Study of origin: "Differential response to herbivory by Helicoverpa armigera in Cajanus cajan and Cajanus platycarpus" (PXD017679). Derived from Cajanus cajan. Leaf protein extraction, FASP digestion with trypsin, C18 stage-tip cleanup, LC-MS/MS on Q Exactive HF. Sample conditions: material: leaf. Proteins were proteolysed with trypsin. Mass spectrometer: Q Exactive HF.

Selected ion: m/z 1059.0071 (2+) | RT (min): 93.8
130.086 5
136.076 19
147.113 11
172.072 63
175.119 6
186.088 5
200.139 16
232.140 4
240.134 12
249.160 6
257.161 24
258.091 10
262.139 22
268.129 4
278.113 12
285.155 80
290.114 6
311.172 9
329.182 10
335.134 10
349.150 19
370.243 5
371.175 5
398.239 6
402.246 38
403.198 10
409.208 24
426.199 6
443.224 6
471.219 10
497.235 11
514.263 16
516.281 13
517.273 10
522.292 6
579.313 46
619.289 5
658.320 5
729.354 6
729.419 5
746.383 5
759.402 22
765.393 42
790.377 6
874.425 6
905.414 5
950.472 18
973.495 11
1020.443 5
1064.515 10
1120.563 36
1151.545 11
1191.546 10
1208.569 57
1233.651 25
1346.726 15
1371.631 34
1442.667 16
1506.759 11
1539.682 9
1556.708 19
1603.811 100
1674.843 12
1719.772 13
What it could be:
1. GNILYNAYGSNGQWGLFDK: 0.99
PTMs: none; Calculated mass: 2116.0014 Da; Error: -0.8 ppm; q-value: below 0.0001; Source protein: Thylakoid lumenal 29 kDa protein, chloroplastic (KK1_005204, A0A151U028); Location: 208-226; Precursor neutral mass: 2116.000 Da; Order not shown by the fragments: G1-N2, G12-Q13
Annotated peaks:
130.086 5 y1-NH3
136.076 19 Y immonium
147.113 11 y1
172.072 63 b2
175.119 6 none
186.088 5 NA internal
200.139 16 none
232.140 4 none
240.134 12 none
249.160 6 none
257.161 24 a3
258.091 10 none
262.139 22 y2
268.129 4 b3-NH3
278.113 12 YN internal
285.155 80 b3
290.114 6 none
311.172 9 none
329.182 10 none
335.134 10 none
349.150 19 YNA internal
370.243 5 a4
371.175 5 none
398.239 6 b4
402.246 38 none
403.198 10 none
409.208 24 y3
426.199 6 none
443.224 6 none
471.219 10 none
497.235 11 none
514.263 16 none
516.281 13 none
517.273 10 none
522.292 6 y4
579.313 46 y5
619.289 5 none
658.320 5 b6-NH3
729.354 6 b7-NH3
729.419 5 none
746.383 5 b7
759.402 22 none
765.393 42 y6
790.377 6 none
874.425 6 none
905.414 5 none
950.472 18 y8
973.495 11 none
1020.443 5 none
1064.515 10 y9
1120.563 36 none
1151.545 11 y10
1191.546 10 y11-NH3
1208.569 57 y11
1233.651 25 none
1346.726 15 none
1371.631 34 y12
1442.667 16 y13
1506.759 11 none
1539.682 9 y14-NH3
1556.708 19 y14
1603.811 100 none
1674.843 12 none
1719.772 13 y15